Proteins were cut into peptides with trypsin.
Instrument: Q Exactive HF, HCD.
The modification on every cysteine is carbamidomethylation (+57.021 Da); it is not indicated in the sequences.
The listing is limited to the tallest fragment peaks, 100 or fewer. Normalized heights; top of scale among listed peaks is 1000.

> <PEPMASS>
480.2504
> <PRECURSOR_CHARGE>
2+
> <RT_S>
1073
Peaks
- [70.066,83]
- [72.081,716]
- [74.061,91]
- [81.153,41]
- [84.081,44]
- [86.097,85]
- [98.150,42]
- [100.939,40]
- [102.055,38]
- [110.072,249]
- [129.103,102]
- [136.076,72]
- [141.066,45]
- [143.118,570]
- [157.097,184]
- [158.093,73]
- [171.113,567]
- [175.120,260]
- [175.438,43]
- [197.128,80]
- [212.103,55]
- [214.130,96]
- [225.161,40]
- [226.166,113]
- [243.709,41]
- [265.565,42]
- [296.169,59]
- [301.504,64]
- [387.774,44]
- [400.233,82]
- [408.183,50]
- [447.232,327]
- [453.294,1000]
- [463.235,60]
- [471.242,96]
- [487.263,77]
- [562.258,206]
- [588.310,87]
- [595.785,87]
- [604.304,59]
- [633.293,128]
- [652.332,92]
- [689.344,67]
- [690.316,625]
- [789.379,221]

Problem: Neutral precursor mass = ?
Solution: 958.486 Da [(m/z − 1.00728) × 2].

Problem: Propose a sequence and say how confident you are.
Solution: AVVGADGSAGR (0.99)

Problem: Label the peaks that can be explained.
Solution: 72.081 Imm-V, 129.103 VG-CO internal, 143.118 a2, 157.097 VG internal, 158.093 y1-NH3, 171.113 b2, 175.120 y1, 214.130 y2-H2O, 447.232 y5, 471.242 parent-H2O^2, 562.258 y6, 633.293 y7, 690.316 y8, 789.379 y9

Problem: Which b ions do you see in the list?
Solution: b2.

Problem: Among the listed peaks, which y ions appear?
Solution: y1, y5, y6, y7, y8 and y9.

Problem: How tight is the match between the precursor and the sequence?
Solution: The calculated m/z comes out at 480.2489, for an error of +3.2 ppm.

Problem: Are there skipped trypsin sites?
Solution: No.